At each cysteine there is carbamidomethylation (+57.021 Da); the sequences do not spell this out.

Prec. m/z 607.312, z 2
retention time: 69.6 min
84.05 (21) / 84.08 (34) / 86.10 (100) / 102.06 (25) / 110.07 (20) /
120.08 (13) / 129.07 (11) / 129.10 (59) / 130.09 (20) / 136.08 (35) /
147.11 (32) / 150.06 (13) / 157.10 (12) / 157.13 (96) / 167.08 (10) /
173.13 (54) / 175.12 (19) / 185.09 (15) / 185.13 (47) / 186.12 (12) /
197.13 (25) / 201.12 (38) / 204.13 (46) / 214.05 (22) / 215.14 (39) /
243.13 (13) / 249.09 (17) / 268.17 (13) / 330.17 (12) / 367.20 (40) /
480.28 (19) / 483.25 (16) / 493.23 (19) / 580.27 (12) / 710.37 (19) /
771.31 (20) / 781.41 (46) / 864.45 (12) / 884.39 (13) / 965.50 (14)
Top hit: ALTM[Oxidation]ATELYGK
Confidence: 99%
Molecular formula: C53H88N12O18S; Calculated mass: 1212.6060 Da; Bond coverage: 7 of 10; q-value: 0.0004; Protein match: NADH dehydrogenase [ubiquinone] 1 alpha subcomplex subunit 9, mitochondrial (nduf-9, Q9N3H3); Organism: Caenorhabditis elegans; Neutral mass: 1212.609 Da; Specificity: one end was not made by the enzyme; Order not fixed by the main ion series: A1-L2, T3-M4, T6-E7
Assigned peaks:
* 84.05 = Imm-E-H2O
* 84.08 = Imm-K-NH3
* 86.10 = Imm-L/I
* 102.06 = Imm-E
* 129.10 = y1-H2O
* 130.09 = y1-NH3
* 136.08 = Imm-Y
* 147.11 = y1
* 157.13 = a2
* 185.13 = b2
* 186.12 = y2-H2O
* 197.13 = LT-H2O internal
* 204.13 = y2
* 215.14 = LT internal
* 243.13 = EL internal
* 249.09 = TM[Oxidation] internal
* 268.17 = b3-H2O
* 367.20 = y3
* 480.28 = y4
* 710.37 = y6
* 781.41 = y7
* 864.45 = y8-CH4SO
* 965.50 = y9-CH4SO

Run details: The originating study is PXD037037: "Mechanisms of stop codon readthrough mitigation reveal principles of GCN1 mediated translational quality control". Species listed for the study: Caenorhabditis elegans and Homo sapiens. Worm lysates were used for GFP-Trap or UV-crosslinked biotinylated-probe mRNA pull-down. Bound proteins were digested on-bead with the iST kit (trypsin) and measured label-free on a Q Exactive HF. enzyme=trypsin. The mass spectrometer used was Q Exactive HF, with HCD as the fragmentation method.